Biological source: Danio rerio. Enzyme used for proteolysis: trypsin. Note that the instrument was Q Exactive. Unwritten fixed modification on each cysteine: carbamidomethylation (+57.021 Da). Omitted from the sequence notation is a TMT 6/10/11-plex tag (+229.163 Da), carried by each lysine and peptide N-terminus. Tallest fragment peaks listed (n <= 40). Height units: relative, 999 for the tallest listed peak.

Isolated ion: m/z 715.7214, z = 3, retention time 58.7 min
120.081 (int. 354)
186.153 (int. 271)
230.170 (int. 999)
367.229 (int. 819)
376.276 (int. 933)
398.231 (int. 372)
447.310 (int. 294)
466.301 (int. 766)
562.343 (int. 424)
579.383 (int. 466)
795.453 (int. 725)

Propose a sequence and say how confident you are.
* HVLTDFDQAIDVDAK (99%)

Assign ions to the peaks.
120.08 → F immonium
230.17 → whole tag
367.23 → b1
376.28 → y1
398.23 → b5(2+)
447.31 → y2
466.30 → b2
562.34 → y3
579.38 → b3
795.45 → b5

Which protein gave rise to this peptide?
Apolipoprotein Bb, tandem duplicate 1 isoform X1 (apobb.1, A0A8M2B7H0), residues 2972 to 2986.